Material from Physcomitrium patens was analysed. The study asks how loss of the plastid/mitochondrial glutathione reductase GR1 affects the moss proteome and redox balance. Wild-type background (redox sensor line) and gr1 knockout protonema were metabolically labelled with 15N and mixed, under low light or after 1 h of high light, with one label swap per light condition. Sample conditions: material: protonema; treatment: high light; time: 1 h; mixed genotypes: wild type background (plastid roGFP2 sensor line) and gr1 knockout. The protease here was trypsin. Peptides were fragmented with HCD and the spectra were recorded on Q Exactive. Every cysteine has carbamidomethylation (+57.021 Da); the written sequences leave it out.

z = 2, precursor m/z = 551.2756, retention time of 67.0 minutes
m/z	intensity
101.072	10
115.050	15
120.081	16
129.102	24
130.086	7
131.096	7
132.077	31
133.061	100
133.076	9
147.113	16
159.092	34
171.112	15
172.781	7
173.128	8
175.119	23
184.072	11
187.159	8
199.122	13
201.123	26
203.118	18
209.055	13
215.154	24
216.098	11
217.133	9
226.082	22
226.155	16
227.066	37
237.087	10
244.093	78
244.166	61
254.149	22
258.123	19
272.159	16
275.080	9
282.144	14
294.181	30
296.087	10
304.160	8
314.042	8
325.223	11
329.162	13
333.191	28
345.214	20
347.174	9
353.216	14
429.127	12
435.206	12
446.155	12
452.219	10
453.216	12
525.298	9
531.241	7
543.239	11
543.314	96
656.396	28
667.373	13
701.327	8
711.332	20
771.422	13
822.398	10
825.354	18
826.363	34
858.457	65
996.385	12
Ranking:
* DQSDIPTTPK (99%)
PTMs: none | Precursor error: +1.5 ppm | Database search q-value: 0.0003 | Source protein: phosphoenolpyruvate carboxylase (LOC112292080, A9SIV3) | Location: 923-932
Annotation:
  101.07 Imm-Q
  129.10 y1-H2O
  130.09 y1-NH3
  147.11 y1
  216.10 a2
  226.08 b2-H2O
  226.16 y2-H2O
  227.07 b2-NH3
  244.09 b2
  244.17 y2
  272.16 y5²⁺
  345.21 y3
  429.13 b4-NH3
  446.16 b4
  525.30 y5-H2O
  543.31 y5
  656.40 y6
  771.42 y7
  858.46 y8